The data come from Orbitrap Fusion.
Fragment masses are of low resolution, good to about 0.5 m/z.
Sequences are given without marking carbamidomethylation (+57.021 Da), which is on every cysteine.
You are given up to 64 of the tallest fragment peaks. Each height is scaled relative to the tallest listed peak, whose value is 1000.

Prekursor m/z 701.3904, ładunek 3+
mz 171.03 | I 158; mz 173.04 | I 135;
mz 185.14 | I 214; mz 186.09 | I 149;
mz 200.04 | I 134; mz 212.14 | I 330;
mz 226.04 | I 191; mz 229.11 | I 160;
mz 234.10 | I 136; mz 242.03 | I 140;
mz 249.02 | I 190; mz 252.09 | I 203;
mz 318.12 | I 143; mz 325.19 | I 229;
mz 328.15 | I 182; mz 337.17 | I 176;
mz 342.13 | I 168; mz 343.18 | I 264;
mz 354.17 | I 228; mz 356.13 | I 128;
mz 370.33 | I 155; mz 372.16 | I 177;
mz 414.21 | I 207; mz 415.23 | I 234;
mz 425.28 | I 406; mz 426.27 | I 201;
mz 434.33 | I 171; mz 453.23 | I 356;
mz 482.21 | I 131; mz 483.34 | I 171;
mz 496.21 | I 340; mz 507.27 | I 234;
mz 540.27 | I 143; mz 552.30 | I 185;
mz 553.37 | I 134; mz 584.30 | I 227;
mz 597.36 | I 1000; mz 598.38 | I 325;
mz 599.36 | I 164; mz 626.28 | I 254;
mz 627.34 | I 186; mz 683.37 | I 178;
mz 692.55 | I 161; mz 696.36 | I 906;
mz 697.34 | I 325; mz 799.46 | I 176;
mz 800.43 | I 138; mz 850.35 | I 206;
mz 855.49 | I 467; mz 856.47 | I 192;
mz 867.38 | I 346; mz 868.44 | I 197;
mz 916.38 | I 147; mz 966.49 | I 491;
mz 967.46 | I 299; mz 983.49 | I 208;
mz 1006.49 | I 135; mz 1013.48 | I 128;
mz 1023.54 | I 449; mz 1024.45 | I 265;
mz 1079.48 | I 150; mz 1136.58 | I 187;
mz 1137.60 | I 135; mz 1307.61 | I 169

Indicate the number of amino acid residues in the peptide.
Its length is 20 residues.

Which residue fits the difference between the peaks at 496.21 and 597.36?
Difference 101.15, in line with threonine (T) (residue mass 101.05).

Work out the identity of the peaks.
597.36 y6; 696.36 y7; 966.49 y10 or b8; 1023.54 y11; 425.28 y4; 867.38 b7; 496.21 y5; 598.38 y6 isotope; 697.34 y7 isotope; 1024.45 y11 isotope; 626.28 b5; 415.23 b3; 354.17 y3; 850.35 b7-17; 252.09 b2; 868.44 b7 isotope; 226.04 y2; 1136.58 y12 or b10; 337.17 y3-17; 434.33 b7^2; 1307.61 b12; 370.33 b6^2; 1079.48 b9; 540.27 b9^2; 234.10 b2-18; 1006.49 y11-17

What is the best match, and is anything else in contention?
1. DK[+8.0142]YPNLQVIGGNVVTAAQAK[+8.0142] | 0.99

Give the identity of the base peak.
m/z 597.36 represents y6, namely the last 6 residues (TAAQAK), charge 1+.

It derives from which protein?
Inosine-5'-monophosphate dehydrogenase 2 (IMPDH2, P12268), residues 292 to 311.

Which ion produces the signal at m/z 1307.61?
m/z 1307.61 represents b12, namely the first 12 residues (DKYPNLQVIGGN), charge 1+.